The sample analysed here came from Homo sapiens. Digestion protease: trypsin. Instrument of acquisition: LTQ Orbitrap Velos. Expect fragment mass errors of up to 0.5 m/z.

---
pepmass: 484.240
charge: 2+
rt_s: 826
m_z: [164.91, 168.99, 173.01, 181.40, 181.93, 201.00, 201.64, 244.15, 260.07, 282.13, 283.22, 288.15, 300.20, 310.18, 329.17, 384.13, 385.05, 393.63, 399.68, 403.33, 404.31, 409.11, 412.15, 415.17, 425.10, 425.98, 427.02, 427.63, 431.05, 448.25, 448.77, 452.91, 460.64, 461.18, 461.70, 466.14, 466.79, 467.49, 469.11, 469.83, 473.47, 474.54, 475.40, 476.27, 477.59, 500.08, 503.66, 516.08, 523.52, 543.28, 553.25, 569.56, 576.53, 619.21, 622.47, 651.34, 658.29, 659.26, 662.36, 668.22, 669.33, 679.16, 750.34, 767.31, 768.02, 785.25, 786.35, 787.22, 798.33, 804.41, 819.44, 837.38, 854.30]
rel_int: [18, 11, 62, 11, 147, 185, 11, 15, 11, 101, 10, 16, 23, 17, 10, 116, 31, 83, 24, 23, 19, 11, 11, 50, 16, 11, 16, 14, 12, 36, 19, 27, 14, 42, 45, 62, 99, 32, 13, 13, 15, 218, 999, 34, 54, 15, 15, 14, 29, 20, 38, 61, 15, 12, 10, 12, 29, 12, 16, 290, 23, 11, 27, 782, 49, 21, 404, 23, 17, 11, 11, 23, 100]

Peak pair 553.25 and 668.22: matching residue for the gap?
A difference of 114.97 is observed; it matches aspartate (D), residue mass 115.03.

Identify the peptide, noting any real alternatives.
LSVDKDQY (confidence 0.99)

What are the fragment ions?
173.01,a2
181.93,y1
201.00,b2
282.13,b3-H2O
300.20,b3
384.13,y6 2+
393.63,b7 2+
415.17,b4
475.40,prec-H2O 2+
553.25,y4
658.29,b6
659.26,b6 13C
668.22,y5
669.33,y5 13C
750.34,y6-NH3
767.31,y6
786.35,b7
787.22,b7 13C
837.38,y7-NH3
854.30,y7

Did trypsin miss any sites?
1 left uncut: after K5.